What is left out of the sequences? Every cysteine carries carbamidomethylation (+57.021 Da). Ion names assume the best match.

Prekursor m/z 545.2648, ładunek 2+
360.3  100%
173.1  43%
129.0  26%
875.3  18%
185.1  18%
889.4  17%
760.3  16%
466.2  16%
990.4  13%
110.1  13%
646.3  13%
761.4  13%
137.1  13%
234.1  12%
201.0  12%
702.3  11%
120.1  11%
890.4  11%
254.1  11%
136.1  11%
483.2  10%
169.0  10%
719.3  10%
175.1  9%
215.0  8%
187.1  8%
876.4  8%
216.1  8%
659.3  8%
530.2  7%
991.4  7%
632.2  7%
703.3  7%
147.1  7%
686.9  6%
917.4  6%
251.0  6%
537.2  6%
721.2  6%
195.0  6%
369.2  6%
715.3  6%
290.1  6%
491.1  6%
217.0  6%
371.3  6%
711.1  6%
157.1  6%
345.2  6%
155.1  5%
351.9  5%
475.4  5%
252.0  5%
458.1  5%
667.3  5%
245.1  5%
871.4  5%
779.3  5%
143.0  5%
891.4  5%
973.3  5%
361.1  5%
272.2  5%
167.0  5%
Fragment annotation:
- y1, 185.1
- y3, 369.2
- y4, 483.2
- y5, 646.3
- y7, 875.3
- y8, 990.4
- b2, 215.0
- b6, 721.2
- y1-18, 167.0
- y4-17, 466.2
- y8-17, 973.3
- a2, 187.1
- imm. Y, 136.1
- y7 13C, 876.4
- y8 13C, 991.4
Best hit: VDNDYNALR[+10.0083]
Conf.: 99%
Other contenders: none in contention
PTMs: a heavy SILAC label on R9
Theoretical neutral mass: 1088.5126 Da
Precursor mass error: +2.2 ppm
Bonds covered: 6 of 8
Taxon: Homo sapiens
Neutral mass: 1088.515 Da

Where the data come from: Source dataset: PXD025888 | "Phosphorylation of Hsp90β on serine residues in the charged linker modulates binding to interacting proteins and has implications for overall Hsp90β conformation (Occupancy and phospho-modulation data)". Material from Homo sapiens was analysed. For these measurements the instrument was Orbitrap Fusion. Low-resolution MS/MS; allow 0.5 m/z on fragment masses.